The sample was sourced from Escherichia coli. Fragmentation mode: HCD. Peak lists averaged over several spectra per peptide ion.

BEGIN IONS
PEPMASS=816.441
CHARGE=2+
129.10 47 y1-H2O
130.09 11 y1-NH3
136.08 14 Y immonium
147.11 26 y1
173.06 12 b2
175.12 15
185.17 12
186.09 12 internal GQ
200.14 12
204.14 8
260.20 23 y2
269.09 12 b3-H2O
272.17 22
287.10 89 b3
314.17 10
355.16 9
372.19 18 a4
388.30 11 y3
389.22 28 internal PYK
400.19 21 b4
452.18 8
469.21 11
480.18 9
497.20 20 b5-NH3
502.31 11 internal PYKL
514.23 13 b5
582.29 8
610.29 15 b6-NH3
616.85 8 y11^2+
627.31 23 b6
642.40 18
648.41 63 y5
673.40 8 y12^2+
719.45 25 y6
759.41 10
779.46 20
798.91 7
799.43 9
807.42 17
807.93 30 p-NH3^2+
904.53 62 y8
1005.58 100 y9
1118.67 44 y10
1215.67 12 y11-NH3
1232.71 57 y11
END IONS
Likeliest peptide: DGNLNLTGQAPYKLK
Assignment confidence: 0.99
PTMs: none | Calculated mass: 1630.8679 Da | Explained intensity: 80% | Cleavages seen: 11 of 14 | Protein's organism: Escherichia coli | Residues whose order the peaks leave open: D1-G2, G8-Q9, P11-Y12